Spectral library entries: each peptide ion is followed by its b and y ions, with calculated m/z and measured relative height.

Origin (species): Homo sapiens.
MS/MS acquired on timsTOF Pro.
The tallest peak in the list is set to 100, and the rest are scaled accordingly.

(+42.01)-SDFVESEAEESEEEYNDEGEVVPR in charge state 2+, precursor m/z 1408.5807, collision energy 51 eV
272.172 100 y2
371.240 66 y3
392.145 21 b3
470.309 25 y4
491.214 29 b4
599.351 11 y5
620.256 21 b5
656.373 31 y6
707.288 27 b6
785.415 21 y7
836.331 12 b7
900.442 13 y8
907.368 28 b8
1014.485 33 y9
1036.411 17 b9
1165.453 13 b10
1177.548 10 y10
1252.485 22 b11
1306.591 15 y11
1435.634 9 y12
1510.570 10 b13

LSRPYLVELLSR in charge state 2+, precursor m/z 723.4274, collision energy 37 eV
201.123 28 b2
262.151 100 y2
357.224 59 b3
375.235 34 y3
488.319 56 y4
617.341 47 b5
617.362 33 y5
716.430 47 y6
730.425 74 b6
829.493 59 b7
829.514 10 y7
958.536 63 b8
992.578 49 y8
1089.630 50 y9
1271.736 72 b11

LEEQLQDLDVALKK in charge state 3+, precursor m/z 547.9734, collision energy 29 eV
243.134 89 b2
275.208 55 y2
372.177 36 b3
388.292 39 y3
451.271 42 y8(2+)
459.329 48 y4
500.235 100 b4
515.301 45 y9(2+)
558.397 42 y5
571.843 38 y10(2+)
613.319 70 b5
635.872 31 y11(2+)
673.424 66 y6
700.393 36 y12(2+)
741.378 15 b6
748.404 28 b13(2+)
764.914 30 y13(2+)
786.508 21 y7
856.405 5 b7
901.535 51 y8
969.489 6 b8
1029.594 44 y9
1084.516 11 b9
1142.678 10 y10

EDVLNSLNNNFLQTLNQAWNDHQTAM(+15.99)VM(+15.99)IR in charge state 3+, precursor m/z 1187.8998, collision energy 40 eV
245.077 60 b2
344.145 63 b3
435.238 67 y3
457.229 51 b4
571.272 45 b5
617.289 61 y10(2+)
658.304 26 b6
767.350 27 y12(2+)
771.388 24 b7
802.869 100 y13(2+)
923.920 60 y15(2+)
999.474 45 b9
1030.986 83 y17(2+)
1095.015 53 y18(2+)
1225.091 30 y20(2+)
1282.113 62 y21(2+)
1396.156 74 y23(2+)
1496.214 35 y25(2+)
1553.235 13 y26(2+)

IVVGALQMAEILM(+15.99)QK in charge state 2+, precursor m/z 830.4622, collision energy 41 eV
369.250 36 b4
422.207 38 y3
535.291 80 y4
648.375 27 y5
681.429 63 b7
777.417 66 y6
812.470 79 b8
848.455 100 y7
979.495 57 y8
1107.554 35 y9
1220.638 12 y10

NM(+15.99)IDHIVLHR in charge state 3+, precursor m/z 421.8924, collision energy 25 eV
262.086 25 b2
312.178 31 y2
314.131 28 b5(2+)
425.262 100 y3
445.254 49 y7(2+)
490.197 10 b4
524.330 67 y4
575.313 68 y9(2+)
627.255 12 b5
637.414 28 y5
740.340 31 b6
774.473 25 y6
889.500 12 y7

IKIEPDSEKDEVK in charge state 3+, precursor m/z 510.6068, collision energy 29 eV
242.186 42 b2
246.181 18 y2
355.270 20 b3
375.224 25 y3
417.714 23 y7(2+)
475.227 40 y8(2+)
484.313 30 b4
490.251 46 y4
523.754 100 y9(2+)
578.298 51 b10(2+)
588.275 38 y10(2+)
618.346 35 y5
644.817 51 y11(2+)
696.393 17 b6
708.864 28 y12(2+)
747.388 8 y6
834.420 37 y7
912.467 28 b8
949.447 23 y8
1046.500 59 y9
1175.543 30 y10

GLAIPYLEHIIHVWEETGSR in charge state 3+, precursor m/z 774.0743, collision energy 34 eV
242.150 43 b3
319.172 16 y3
355.234 35 b4
420.220 40 y4
432.696 75 y7(2+)
549.263 8 y5
550.760 19 y9(2+)
615.350 14 b6
678.305 14 y6
679.385 29 b12(2+)
728.919 25 b13(2+)
732.373 34 y12(2+)
796.894 36 y13(2+)
853.436 100 y14(2+)
864.385 14 y7
934.968 17 y15(2+)
963.453 33 y8
983.495 74 y16(2+)
994.536 14 b9
1040.036 40 y17(2+)
1075.555 46 y18(2+)
1100.512 25 y9
1213.596 24 y10
1326.680 23 y11

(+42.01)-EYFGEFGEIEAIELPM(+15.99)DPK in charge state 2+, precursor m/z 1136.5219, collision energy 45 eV
244.166 63 y2
335.124 40 b2
359.193 21 y3
482.192 28 b3
506.228 25 y4
539.214 37 b4
603.281 100 y5
668.256 60 b5
716.365 94 y6
815.325 23 b6
845.407 49 y7
872.346 33 b7
958.491 47 y8
1001.389 24 b8
1029.529 25 y9
1114.473 23 b9
1158.571 24 y10
1243.515 6 b10
1271.655 5 y11
1314.552 21 b11
1400.698 22 y12
1427.637 6 b12
1457.719 20 y13
1556.679 18 b13
1604.788 20 y14

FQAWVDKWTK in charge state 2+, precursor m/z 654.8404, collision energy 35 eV
248.160 44 y2
276.134 80 b2
347.171 69 b3
434.240 100 y3
533.251 40 b4
562.335 99 y4
632.319 38 b5
677.362 97 y5
747.346 24 b6
776.430 78 y6
875.441 60 b7
962.509 32 y7
1033.547 51 y8
1061.520 46 b8
1161.605 24 y9

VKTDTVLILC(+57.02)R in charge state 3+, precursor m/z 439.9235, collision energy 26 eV
329.218 11 b3
335.150 42 y2
444.245 29 b4
448.234 77 y3
495.276 21 y8(2+)
545.293 29 b5
561.318 88 y4
644.361 50 b6
674.402 100 y5
757.445 15 b7
773.470 17 y6
1090.593 14 y9

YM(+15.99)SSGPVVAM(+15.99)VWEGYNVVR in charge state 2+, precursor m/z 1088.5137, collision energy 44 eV
274.187 100 y2
311.106 88 b2
373.256 53 y3
398.138 56 b3
485.170 60 b4
487.299 67 y4
542.192 47 b5
707.383 93 y6
738.313 32 b7
836.426 65 y7
837.381 65 b8
908.418 40 b9
1022.505 71 y8
1121.574 76 y9
1154.522 61 b11
1268.609 25 y10
1339.646 56 y11
1340.601 49 b12
1438.715 25 y12
1469.644 27 b13

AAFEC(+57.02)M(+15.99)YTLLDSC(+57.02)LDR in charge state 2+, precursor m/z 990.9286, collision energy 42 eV
290.146 40 y2
290.150 34 b3
403.230 22 y3
419.193 42 b4
563.261 44 y4
579.223 22 b5
650.293 91 y5
726.259 17 b6
765.320 100 y6
878.404 71 y7
889.322 48 b7
990.370 13 b8
991.488 75 y8
1092.535 51 y9
1103.454 17 b9
1216.538 21 b10
1255.599 34 y10
1331.565 21 b11
1402.634 11 y11
1418.597 5 b12
1562.665 12 y12